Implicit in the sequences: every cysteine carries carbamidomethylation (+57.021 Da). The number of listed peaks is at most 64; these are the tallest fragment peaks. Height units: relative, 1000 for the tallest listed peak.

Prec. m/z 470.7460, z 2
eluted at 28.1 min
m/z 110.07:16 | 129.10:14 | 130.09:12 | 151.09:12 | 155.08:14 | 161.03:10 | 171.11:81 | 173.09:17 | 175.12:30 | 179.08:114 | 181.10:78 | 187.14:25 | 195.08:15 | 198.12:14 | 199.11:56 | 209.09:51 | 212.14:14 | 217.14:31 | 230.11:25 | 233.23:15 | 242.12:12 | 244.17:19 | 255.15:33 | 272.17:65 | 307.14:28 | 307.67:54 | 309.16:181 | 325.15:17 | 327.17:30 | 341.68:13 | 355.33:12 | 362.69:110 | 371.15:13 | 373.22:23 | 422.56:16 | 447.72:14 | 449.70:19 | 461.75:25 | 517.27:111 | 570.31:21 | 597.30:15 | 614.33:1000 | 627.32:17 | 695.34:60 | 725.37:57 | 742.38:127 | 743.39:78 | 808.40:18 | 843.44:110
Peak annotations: y1 +R = 175.12; y2 +P = 272.17; y3 +T = 373.22; y5 +GS = 517.27; y6 +P = 614.33; y6 2+ = 307.67; y7 +Q = 742.38; y8 +T = 843.44; b2 +PT = 199.11; b3 +Q = 327.17; y2-NH3 = 255.15; y6-NH3 = 597.30; y7-NH3 = 725.37; y7-H2O 2+ = 362.69; b2-H2O = 181.10; b3-H2O = 309.16; a2 = 171.11; internal PG = 155.08; internal TQ = 230.11; internal PGS = 242.12
Ranking:
  PTQPGSTPR (confidence 99%)
Cleavages seen: 7 of 8
Protein match: Nucleoporin NUP35 (NUP35, Q8NFH5)
Precursor neutral mass: 939.477 Da
Residues the ladder does not order: G5-S6

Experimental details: organism=Homo sapiens. Fragmentation method: HCD.